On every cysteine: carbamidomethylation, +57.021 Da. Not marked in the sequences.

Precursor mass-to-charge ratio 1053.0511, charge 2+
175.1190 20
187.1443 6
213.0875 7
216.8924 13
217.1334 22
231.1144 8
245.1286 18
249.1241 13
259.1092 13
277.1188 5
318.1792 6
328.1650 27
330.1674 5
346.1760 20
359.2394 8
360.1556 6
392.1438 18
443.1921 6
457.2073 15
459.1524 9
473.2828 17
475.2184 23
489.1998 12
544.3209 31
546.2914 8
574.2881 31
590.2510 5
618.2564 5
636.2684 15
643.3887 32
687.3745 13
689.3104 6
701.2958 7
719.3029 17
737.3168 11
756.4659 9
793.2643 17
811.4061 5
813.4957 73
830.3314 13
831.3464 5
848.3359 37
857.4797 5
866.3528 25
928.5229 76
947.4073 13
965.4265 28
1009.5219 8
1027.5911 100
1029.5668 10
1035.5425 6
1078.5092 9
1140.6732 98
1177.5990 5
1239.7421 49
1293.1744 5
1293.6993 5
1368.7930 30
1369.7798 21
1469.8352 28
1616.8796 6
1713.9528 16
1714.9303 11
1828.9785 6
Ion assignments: 175.1190 y1 | 213.0875 internal-DP | 217.1334 internal-PF-28 | 245.1286 internal-PF | 249.1241 a2 | 259.1092 b2-18 | 277.1188 b2 | 328.1650 internal-PFT-18 | 330.1674 internal-TEV | 346.1760 internal-PFT | 359.2394 y3 | 360.1556 internal-FDP | 392.1438 b3 | 473.2828 y4 | 475.2184 internal-PFTE | 489.1998 b4 | 544.3209 y5 | 574.2881 internal-PFTEV | 618.2564 b5-18 | 636.2684 b5 | 643.3887 y6 | 687.3745 internal-PFTEVI | 719.3029 b6-18 | 737.3168 b6 | 756.4659 y7 | 813.4957 y8 | 857.4797 y16(2+) | 866.3528 b7 | 928.5229 y9 | 947.4073 b8-18 | 965.4265 b8 | 1027.5911 y10 | 1078.5092 b9 | 1140.6732 y11 | 1239.7421 y12 | 1368.7930 y13 | 1469.8352 y14 | 1713.9528 y16 | 1828.9785 y17
Call: [+42.0106]-SFDPFTEVIVDGIVANALR
Est. probability: 0.85
Mods: acetylation on the N-terminus; Formula: C96H149N23O30; Calculated mass: 2104.0841 Da; Precursor mass error: +1.7 ppm; Matched intensity: 80%; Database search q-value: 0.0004; From protein: 1-phosphatidylinositol 4,5-bisphosphate phosphodiesterase beta-3 (Plcb3, P51432); Stretches of unproven order: S1-F2, A17-L18

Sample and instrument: Sample source (organism): Mus musculus. Sample details: strain: C57BL/6; material: jejunum enterocytes. Digestion of the proteins employed trypsin. Frag. method: HCD.